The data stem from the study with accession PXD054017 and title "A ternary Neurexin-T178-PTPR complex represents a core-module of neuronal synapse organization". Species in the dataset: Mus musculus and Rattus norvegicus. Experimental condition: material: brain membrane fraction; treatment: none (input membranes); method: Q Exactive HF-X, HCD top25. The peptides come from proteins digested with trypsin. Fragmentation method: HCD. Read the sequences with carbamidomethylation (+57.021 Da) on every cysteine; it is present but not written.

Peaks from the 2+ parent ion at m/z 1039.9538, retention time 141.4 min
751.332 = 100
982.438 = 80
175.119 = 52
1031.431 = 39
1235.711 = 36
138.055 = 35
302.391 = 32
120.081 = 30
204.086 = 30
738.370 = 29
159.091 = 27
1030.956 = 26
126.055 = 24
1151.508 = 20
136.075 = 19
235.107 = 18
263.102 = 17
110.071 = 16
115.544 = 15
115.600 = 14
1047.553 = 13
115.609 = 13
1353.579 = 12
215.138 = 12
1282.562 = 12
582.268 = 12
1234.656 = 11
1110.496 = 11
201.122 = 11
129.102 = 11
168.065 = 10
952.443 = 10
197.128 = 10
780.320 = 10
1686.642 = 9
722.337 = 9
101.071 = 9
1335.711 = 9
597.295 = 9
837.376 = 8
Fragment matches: 175.119 y1 +R | 582.268 y4 +FME | 738.370 y5 +R | 751.332 y12++ | 982.438 y16++ | 263.102 b2 +DF | 780.320 b7 | 1151.508 y9-NH3 | 1282.562 y10-NH3 | 1353.579 y11-NH3 | 235.107 a2 | 1031.431 precursor-NH3++ | 201.122 int(LS) | 120.081 imm F
Match: DFLSDMAMSEVDRFMER (0.99)
Modified residues: none
Formula: C87H135N23O30S3
Calculated monoisotopic mass: 2077.8907 Da
Precursor mass error: +1.1 ppm
Measured neutral mass: 2077.893 Da
Order not fixed by the main ion series: L3-D5, M6-A7, M8-D12, F14-E16